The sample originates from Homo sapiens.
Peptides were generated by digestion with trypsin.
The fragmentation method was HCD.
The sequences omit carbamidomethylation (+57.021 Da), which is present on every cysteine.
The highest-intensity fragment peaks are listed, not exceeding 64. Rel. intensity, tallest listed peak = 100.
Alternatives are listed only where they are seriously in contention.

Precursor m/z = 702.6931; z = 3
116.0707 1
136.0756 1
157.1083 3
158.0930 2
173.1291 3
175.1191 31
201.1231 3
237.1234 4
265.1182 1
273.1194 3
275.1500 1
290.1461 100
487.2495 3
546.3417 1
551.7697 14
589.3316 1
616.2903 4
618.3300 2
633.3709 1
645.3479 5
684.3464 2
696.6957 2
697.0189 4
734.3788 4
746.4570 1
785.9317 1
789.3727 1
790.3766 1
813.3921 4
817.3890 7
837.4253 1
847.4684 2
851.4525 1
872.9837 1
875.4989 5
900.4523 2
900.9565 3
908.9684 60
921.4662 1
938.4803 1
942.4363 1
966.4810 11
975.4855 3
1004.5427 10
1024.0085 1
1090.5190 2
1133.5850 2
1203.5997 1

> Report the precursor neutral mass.
2105.057 Da. Working: subtract the proton mass 1.00728 from the m/z, then multiply by 3.

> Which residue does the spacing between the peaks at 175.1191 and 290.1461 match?
Peak-to-peak difference 115.0270; matches aspartate (D), residue mass 115.0269.

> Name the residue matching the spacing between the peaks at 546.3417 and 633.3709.
The gap equals 87.0292 and corresponds to serine (S), which has a residue mass of 87.0320.

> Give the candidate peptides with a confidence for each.
RYLLSLEEERPALMDDR, probability 0.99

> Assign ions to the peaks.
y1	175.1191
y2	290.1461
y7	817.3890
y8(2+)	487.2495
y9(2+)	551.7697
y10(2+)	616.2903
y16(2+)	975.4855
b4	546.3417
b5	633.3709
b6	746.4570
b7	875.4989
b8	1004.5427
b9	1133.5850
b10(2+)	645.3479
b13(2+)	785.9317
b14(2+)	851.4525
b15(2+)	908.9684
b16(2+)	966.4810
y1-H2O	157.1083
y1-NH3	158.0930
y2-NH3	273.1194
b15-NH3(2+)	900.4523
prec-H2O(3+)	696.6957
prec-NH3(3+)	697.0189
int. LS-CO	173.1291
int. LS	201.1231
immonium Y	136.0756
b15-NH3(2+) M+1	900.9565

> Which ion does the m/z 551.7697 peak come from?
For m/z 551.7697, the assignment is y9(2+): the last 9 residues (ERPALMDDR), charge 2+.